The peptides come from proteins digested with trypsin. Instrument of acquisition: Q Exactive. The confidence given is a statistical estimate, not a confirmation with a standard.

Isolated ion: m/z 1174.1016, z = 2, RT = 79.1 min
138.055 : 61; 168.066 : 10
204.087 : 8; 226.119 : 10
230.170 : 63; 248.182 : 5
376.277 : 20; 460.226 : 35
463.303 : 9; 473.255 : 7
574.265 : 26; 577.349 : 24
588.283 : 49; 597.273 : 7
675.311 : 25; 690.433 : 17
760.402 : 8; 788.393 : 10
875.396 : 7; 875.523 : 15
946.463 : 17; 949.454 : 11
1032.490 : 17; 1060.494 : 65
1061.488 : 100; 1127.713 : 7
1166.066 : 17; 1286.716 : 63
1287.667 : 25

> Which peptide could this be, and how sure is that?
{"(+229.16)-GGEDSISADPQWGQLNSK(+229.16)": "99%"}

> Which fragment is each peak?
376.28  y1
463.30  y2
577.35  y3
690.43  y4
875.52  y6
1286.72  y9
473.26  b3
588.28  b4
675.31  b5
788.39  b6
946.46  b8
1061.49  b9
760.40  a6
226.12  internal PQ
597.27  internal PQWGQ
230.17  intact tag